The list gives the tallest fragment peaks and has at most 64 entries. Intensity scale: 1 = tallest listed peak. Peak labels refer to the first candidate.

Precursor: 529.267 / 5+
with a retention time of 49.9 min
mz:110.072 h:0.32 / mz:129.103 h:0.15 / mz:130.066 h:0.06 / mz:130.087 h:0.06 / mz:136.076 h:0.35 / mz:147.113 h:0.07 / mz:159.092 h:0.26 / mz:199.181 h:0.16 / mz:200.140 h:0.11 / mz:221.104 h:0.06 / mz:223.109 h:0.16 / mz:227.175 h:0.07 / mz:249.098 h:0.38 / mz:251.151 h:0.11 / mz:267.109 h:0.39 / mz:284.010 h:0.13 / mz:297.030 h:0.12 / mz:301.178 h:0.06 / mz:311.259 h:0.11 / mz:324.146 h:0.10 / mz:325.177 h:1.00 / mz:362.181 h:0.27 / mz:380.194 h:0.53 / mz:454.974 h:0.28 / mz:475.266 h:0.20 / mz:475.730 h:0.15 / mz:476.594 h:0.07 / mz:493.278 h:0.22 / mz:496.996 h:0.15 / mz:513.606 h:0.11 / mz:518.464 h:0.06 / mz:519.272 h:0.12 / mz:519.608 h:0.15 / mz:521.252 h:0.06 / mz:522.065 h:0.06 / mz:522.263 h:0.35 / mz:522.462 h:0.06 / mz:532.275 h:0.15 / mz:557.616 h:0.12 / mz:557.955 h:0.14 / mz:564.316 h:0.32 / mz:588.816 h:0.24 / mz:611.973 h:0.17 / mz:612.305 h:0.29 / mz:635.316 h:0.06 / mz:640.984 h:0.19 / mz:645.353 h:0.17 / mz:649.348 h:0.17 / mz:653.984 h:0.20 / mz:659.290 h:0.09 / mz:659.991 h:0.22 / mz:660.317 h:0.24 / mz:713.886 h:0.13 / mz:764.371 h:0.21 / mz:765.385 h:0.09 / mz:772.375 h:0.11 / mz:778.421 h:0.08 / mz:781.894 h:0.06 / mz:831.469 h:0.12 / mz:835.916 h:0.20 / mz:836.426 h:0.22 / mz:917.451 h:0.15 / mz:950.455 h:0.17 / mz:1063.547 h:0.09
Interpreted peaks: y1 +K 147.113, y5 649.348, y5++ 325.177, y6 +D 764.371, y7 +W 950.455, y7++ 475.730, y8 +L 1063.547, y8++ 532.275, y9++ +L 588.816, y10++ +I 645.353, y11++ +H 713.886, y12+++ +E 519.272, y13++ +D 835.916, y13+++ 557.616, y14++ +Y 917.451, y14+++ 611.973, y15+++ +S 640.984, y16+++ +G 659.991, b2 +EH 267.109, b3 +I 380.194, b4 +L 493.278, b5 +A 564.316, y1-H2O 129.103, y1-NH3 130.087, b2-H2O 249.098, b3-H2O 362.181, b4-H2O 475.266, int(IL-CO) 199.181, int(IL) 227.175, int(HI) 251.151, imm(H) 110.072, imm(Y) 136.076, imm(W) 159.092, y12+++ isotope 519.608, y13+++ isotope 557.955, y14+++ isotope 612.305
Suggested sequence: EHILATGSYDEHILLWDTRNMK
Est. probability: 0.99
Matched intensity: 70% | Taxon: Homo sapiens

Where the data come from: Biological source: Homo sapiens. The enzyme used for digestion was trypsin. Precursors were fragmented using HCD.